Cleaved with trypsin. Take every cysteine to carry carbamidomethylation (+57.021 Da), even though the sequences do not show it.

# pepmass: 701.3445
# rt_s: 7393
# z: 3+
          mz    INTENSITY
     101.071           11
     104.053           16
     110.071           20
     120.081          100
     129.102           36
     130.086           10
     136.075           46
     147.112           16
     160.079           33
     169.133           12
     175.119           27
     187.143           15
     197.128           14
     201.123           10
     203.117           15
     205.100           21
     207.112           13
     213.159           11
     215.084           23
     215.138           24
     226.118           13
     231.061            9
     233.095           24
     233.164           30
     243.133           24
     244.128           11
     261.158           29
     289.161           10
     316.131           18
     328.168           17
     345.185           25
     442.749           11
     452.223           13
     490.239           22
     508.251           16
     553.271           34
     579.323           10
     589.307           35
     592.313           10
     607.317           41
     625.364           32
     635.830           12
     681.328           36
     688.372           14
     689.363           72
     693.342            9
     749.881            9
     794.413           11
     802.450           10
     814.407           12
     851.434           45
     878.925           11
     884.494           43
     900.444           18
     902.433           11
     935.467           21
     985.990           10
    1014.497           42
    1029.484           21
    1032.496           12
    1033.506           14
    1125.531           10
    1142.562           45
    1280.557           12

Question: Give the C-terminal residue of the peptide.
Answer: R, arginine.

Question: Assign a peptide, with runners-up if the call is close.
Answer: MTLEELDKQYGLQTYNR
Conf.: very high, 99%
Alternative assignments: none

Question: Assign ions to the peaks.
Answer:
m/z 175.119: y_1
m/z 289.161: y_2
m/z 452.223: y_3
m/z 553.271: y_4
m/z 681.328: y_5
m/z 794.413: y_6
m/z 851.434: y_7
m/z 1014.497: y_8
m/z 1142.562: y_9
m/z 635.830: y_10++
m/z 693.342: y_11++
m/z 749.881: y_12++
m/z 814.407: y_13++
m/z 878.925: y_14++
m/z 935.467: y_15++
m/z 985.990: y_16++
m/z 233.095: b_2
m/z 1125.531: y_9-NH3
m/z 215.084: b_2-H2O
m/z 328.168: b_3-H2O
m/z 205.100: a_2
m/z 101.071: Imm-Q
m/z 104.053: Imm-M
m/z 136.075: Imm-Y

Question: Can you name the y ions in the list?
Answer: y1, y2, y3, y4, y5, y6, y7, y8, y9, y10, y11, y12, y13, y14, y15 and y16.

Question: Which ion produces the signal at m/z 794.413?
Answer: That's y_6 at m/z 794.413, in other words the last 6 residues (LQTYNR), charge 1+.